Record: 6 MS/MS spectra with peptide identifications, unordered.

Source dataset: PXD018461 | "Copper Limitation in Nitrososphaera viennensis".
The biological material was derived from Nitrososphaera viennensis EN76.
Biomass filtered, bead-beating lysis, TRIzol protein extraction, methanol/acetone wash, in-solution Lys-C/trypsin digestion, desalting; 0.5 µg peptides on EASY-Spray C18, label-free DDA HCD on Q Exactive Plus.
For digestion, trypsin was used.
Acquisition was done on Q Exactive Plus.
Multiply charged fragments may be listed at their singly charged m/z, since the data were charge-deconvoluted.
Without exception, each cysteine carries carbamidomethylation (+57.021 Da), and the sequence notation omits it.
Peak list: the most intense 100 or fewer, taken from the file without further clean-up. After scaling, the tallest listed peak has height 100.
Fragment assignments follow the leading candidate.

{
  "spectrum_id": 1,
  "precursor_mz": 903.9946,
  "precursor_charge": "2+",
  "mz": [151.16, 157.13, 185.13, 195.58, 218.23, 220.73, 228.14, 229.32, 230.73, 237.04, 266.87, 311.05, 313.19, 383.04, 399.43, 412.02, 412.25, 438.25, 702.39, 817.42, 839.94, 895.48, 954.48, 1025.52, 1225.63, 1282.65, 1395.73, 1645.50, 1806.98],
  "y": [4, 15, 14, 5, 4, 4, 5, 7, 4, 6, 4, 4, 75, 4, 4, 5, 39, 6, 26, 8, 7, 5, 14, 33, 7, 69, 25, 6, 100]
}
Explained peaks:
702.39: y6
817.42: y7
954.48: y8
1025.52: y9
1225.63: y11
1282.65: y12
1395.73: y13
185.13: b2
313.19: b3
412.25: b4
157.13: a2
895.48: parent-NH3 2+
1806.98: parent
228.14: int QV
Candidate peptides:
- AIQVLGSIAHDVRGNEK (firm)

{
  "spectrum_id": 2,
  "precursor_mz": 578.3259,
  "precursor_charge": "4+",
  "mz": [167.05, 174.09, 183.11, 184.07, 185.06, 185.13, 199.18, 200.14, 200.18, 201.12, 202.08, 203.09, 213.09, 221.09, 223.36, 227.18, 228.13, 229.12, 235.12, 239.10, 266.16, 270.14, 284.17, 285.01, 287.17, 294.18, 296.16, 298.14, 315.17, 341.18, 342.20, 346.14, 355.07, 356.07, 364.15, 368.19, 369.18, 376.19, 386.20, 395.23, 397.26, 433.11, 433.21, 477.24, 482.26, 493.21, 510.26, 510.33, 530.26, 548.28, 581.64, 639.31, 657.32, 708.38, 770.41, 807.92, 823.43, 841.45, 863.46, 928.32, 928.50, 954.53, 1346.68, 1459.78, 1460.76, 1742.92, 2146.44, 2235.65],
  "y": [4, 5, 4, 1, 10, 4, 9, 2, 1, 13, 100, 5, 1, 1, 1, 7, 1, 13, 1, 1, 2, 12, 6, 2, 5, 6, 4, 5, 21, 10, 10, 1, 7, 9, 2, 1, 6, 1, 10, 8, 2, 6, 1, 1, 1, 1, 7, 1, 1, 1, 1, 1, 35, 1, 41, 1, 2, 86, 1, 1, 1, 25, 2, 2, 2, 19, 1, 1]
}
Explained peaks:
284.17: y2
397.26: y3
823.43: y13 2+
1742.92: y14
581.64: y14 3+
928.50: y15 2+
229.12: b2
342.20: b3
266.16: y2-H2O
482.26: y8-H2O 2+
863.46: y14-NH3 2+
201.12: a2
Candidate peptides:
- LDLIIPHERLEEVNEILHK (good)

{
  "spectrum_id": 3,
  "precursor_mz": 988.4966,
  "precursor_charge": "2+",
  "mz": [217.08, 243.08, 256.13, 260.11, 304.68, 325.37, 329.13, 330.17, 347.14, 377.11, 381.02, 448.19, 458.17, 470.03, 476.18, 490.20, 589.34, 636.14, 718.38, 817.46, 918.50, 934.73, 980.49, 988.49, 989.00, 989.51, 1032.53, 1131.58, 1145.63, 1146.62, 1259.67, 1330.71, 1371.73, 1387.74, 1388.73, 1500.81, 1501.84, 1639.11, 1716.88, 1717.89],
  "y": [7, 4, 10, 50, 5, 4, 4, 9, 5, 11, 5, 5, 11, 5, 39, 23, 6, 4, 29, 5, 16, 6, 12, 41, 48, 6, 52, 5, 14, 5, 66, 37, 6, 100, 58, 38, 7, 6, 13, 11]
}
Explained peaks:
589.34: y5
718.38: y6
817.46: y7
918.50: y8
1032.53: y9
1145.63: y10
1259.67: y11
1330.71: y12
1387.74: y13
1500.81: y14
1716.88: y16
260.11: b2
347.14: b3
476.18: b4
329.13: b3-H2O
458.17: b4-H2O
988.49: parent 2+
217.08: int SE
330.17: int SEL
377.11: int CSE
490.20: int CSEL
989.00: parent 2+ isotope
989.51: parent 2+ 2nd isotope
1717.89: y16 isotope
Candidate peptides:
- VCSELGANLNTVENTARK (firm)

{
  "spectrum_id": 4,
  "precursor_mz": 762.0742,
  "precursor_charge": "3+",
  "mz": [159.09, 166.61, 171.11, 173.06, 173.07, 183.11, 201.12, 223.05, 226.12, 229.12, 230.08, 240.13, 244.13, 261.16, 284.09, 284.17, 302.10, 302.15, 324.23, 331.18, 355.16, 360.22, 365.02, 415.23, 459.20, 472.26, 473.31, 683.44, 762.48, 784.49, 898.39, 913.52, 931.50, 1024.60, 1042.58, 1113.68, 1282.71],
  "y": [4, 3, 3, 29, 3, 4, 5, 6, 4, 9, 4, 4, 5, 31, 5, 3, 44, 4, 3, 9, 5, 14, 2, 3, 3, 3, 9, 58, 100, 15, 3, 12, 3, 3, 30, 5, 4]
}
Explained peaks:
261.16: y2
360.22: y3
473.31: y4
683.44: y6
784.49: y7
1042.58: y9
173.06: b2
302.10: b3
244.13: y2-NH3
284.09: b3-H2O
171.11: int LG
183.11: int TV-H2O
201.12: int TV
229.12: int EV
302.15: int PGF
324.23: int PLL
Candidate peptides:
- GDEVGPGFILGTVEETPLLVNK (good)

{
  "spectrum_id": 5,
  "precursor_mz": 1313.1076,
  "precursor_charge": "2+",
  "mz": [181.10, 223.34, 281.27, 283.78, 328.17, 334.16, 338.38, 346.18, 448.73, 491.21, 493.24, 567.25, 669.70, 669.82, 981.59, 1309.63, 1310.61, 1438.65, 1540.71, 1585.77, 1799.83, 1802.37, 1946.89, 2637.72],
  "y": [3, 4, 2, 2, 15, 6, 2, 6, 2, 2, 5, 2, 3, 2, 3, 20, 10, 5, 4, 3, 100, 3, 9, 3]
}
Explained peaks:
567.25: y4
1309.63: y11
1438.65: y12
1799.83: y15
1946.89: y16
334.16: b2
328.17: int PTF-H2O
346.18: int PTF
491.21: int PYTE
493.24: int PTFF
Candidate peptides:
- FWPTFFPYTEPSLQSMVYNDR (good)

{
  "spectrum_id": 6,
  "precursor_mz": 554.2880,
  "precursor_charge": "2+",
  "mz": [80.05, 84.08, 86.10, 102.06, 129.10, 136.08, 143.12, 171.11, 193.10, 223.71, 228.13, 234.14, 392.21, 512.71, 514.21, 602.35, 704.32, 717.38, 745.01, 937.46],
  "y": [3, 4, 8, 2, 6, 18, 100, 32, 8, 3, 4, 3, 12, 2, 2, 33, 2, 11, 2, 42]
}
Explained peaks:
234.14: y2
392.21: y4
602.35: y6
717.38: y7
937.46: y9
171.11: b2
228.13: b3
129.10: y1-H2O
143.12: a2
84.08: immonium K-NH3
86.10: immonium L/I
136.08: immonium Y
Candidate peptides:
- AVGYDPLSASK (firm)